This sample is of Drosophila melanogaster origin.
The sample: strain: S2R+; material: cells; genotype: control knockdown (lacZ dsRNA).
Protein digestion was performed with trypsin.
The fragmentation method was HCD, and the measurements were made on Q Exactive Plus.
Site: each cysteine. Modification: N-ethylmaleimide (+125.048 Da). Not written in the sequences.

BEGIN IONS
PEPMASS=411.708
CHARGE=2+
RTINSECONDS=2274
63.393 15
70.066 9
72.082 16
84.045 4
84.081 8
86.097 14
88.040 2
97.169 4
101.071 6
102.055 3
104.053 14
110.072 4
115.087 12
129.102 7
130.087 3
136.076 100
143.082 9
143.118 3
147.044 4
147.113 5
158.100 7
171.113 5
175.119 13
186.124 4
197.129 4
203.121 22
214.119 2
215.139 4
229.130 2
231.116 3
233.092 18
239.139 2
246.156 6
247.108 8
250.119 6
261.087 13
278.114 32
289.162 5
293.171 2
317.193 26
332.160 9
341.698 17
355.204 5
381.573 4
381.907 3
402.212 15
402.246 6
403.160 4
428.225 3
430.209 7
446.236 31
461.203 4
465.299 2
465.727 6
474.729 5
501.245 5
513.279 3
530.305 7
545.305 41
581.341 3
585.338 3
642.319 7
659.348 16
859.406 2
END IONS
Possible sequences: {"YNVEAAR": "confident"}
Chemical formula: C35H55N11O12
Monoisotopic mass: 821.4032 Da
Cleavages seen: 6 of 6
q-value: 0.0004
From protein: Not1, isoform H (Not1, A0A0B4LEZ3)
Residues: 1840-1846
Neutral mass: 821.401 Da
Residues the ladder does not order: none
Peak assignments:
Imm-Y: 136.076
y5: 545.305
b2: 278.114
y4: 446.236
y3: 317.193
Imm-V: 72.082
y6: 659.348
b2-NH3: 261.087
y1: 175.119
int. AA-CO: 115.087
int. AA: 143.082
y6-NH3: 642.319
a2: 250.119
y2: 246.156
Imm-E-H2O: 84.045
int. NV-CO: 186.124
Imm-E: 102.055
y4-H2O: 428.225
int. NV: 214.119
y2-NH3: 229.130